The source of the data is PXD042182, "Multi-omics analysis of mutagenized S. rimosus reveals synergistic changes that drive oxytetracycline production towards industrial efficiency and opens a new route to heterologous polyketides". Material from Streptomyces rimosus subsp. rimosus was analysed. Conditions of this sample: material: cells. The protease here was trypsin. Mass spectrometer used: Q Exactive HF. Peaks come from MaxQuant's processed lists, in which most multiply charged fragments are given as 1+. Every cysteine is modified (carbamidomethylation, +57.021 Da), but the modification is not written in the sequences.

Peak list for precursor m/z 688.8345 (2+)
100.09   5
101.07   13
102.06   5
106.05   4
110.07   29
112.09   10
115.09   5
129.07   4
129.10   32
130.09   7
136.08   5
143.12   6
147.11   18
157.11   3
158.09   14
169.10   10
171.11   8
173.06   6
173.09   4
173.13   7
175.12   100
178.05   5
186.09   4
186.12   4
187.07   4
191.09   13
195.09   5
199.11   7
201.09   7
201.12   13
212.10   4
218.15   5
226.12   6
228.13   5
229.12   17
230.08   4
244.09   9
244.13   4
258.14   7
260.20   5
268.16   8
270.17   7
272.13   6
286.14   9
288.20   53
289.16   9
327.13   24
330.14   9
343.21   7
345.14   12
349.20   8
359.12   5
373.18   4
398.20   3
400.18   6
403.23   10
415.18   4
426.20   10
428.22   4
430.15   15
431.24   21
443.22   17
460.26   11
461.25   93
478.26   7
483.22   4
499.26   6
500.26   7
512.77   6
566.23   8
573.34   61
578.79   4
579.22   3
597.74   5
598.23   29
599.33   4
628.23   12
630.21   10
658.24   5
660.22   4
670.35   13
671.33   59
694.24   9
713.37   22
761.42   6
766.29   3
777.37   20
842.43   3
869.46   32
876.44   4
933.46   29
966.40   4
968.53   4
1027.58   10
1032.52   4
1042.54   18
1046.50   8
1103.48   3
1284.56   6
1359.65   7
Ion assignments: imm. Q (101.07), imm. R-NH3 (112.09), y1-H2O (157.11), y1-NH3 (158.09), b2 (173.06), y1 (175.12), b3 (244.09), internal TVG (258.14), y2-NH3 (272.13), y2 (289.16), b4-H2O (327.13), b4 (345.14), b5-H2O (426.20), b6-H2O (483.22), y4-NH3 (499.26), y7-CH4SO (713.37), y7 (777.37), y9-CH4SO (869.46), y8 (876.44), y9 (933.46), y10-CH4SO (968.53), y10 (1032.52)
Peptide: DGATVGVGM[+15.9949]GQVNR - 99%
PTMs: oxidation on M9; Elemental formula: C54H93N19O21S; Monoisotopic mass: 1375.6514 Da; Error: +2.2 ppm; Share of listed intensity explained: 29%; Bonds covered: 8 of 13; From protein: Bifunctional purine biosynthesis protein PurH (purH, A0ABY3Z526)